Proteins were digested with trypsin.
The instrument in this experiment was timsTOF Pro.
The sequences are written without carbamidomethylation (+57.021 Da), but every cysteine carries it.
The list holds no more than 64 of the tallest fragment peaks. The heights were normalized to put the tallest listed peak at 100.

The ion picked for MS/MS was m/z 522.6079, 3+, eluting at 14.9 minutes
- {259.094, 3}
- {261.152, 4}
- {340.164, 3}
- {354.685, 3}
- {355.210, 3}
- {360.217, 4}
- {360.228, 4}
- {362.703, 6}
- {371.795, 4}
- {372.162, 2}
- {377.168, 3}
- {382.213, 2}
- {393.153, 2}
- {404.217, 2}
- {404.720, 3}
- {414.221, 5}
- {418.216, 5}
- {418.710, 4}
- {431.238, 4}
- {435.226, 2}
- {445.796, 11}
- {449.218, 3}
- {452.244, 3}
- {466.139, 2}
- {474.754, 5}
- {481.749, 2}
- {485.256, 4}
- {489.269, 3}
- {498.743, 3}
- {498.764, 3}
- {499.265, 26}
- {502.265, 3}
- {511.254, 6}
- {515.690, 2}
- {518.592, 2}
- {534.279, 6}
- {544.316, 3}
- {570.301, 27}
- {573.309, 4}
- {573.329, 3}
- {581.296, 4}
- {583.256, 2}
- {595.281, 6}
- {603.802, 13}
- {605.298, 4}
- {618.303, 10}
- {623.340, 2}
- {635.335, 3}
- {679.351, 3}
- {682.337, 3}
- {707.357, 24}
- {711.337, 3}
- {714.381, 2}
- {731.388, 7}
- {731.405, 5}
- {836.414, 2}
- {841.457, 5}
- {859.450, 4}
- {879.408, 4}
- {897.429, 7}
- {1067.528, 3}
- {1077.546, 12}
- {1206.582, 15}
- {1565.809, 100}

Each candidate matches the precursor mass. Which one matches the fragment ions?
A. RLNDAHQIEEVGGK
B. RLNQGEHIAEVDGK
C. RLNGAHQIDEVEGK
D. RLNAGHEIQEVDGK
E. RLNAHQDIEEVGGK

Option A. Compare the matched b and y ions: 17 for A, 4 for B, 0 for C, 0 for D and 10 for E.

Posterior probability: 99%
Fragment annotation:
1565.809 p
570.301 b5
499.265 b4
707.357 b6
1206.582 b10
603.802 b10(2+)
1077.546 b9
618.303 y6
731.388 y7
534.279 y10(2+)
595.281 b10-NH3(2+)
841.457 y8-H2O
474.754 b8(2+)
418.216 b7(2+)
859.450 y8
261.152 y3
360.228 y4
259.094 EE internal
1067.528 y10
489.269 y5
498.764 y9(2+)